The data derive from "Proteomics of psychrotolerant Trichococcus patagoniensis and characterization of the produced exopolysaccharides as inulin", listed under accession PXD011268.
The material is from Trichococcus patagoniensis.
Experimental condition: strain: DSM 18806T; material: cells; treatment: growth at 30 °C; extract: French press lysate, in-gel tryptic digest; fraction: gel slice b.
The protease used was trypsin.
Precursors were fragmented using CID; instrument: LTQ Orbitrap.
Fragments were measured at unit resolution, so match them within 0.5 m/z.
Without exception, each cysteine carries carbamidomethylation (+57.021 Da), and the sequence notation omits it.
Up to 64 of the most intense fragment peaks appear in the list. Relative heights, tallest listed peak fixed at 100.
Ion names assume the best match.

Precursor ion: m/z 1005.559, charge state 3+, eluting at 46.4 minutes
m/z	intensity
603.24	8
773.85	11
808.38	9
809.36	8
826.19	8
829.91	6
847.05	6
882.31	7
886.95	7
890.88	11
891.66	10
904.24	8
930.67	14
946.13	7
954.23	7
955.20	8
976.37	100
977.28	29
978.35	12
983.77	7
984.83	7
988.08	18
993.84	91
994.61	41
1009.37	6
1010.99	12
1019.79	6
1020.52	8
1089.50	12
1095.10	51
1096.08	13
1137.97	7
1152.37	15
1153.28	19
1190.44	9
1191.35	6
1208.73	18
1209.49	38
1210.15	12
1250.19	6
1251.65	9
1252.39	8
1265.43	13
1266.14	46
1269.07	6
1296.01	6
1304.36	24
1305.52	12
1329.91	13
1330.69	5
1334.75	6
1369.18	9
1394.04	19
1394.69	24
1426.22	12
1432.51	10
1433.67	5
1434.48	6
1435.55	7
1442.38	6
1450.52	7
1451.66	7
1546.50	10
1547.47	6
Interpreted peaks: 603.24: y6; 976.37: y9; 1089.50: y10; 1190.44: y11; 1432.51: y13; 773.85: y14^2; 930.67: y17^2; 1095.10: y20^2; 1152.37: y21^2; 1209.49: y22^2; 1266.14: y23^2; 1329.91: y24^2; 886.95: y24^3; 1394.69: y25^2; 826.19: b7; 808.38: b7-H2O; 1009.37: b9-NH3; 1251.65: b11-NH3; 1451.66: b13-NH3; 847.05: b15-H2O^2; 1010.99: b18-H2O^2; 977.28: y9 13C; 1191.35: y11 13C; 1433.67: y13 13C
Best match: QVEKLLDTVEITVNKNTIPFETLGANK 0.99
Formula: C134H224N34O44
Monoisotopic mass: 3013.6336 Da
Bonds covered: 13 of 26
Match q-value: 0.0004
Species: Trichococcus patagoniensis
Residues the ladder does not order: Q1-V2, T8-E10, I11-V13, K15-N16, P19-E21, T22-K27